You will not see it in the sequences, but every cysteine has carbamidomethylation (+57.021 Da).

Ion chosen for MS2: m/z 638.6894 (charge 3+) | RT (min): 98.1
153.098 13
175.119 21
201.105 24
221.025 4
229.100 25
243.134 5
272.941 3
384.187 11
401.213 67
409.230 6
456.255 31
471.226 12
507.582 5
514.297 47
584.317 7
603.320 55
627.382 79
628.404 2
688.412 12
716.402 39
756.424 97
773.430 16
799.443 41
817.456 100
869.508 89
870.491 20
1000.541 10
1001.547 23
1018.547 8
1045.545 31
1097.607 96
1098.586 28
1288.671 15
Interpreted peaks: y1 +R (175.12), y3 +PE (401.21), y4 +I (514.30), y5 +L (627.38), y6 +E (756.42), y7 +L (869.51), y8 +M (1000.54), y9 +P (1097.61), b4 (456.26), b5 +F (603.32), b6 +L (716.40), b7 +T (817.46), b7 2+ (409.23), b9 +PM (1045.55), y3-NH3 (384.19), b7-H2O (799.44), a6 (688.41), internal-PM-CO (201.11), internal-PM (229.10), internal-LE (243.13), internal-PMLE (471.23)
ID: RIADFLTPMLELIPER
Posterior probability: 0.99
Modified residues: none
Calculated monoisotopic mass: 1913.0445 Da
Error: +1.0 ppm
Protein: non-specific serine/threonine protein kinase (SMACR_01589, A0A8S8ZWW1)
Protein positions: 452-467

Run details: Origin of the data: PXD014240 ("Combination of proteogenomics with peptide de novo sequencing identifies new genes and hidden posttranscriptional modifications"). Species: Sordaria macrospora. The sample: strain: R19027 (wild type); genotype: wild type; genome: PRJNA391581; material: mycelium; time: 7 days; medium: BMM liquid medium; method: trypsin digestion, pH 8. The protein sample was treated with trypsin for digestion.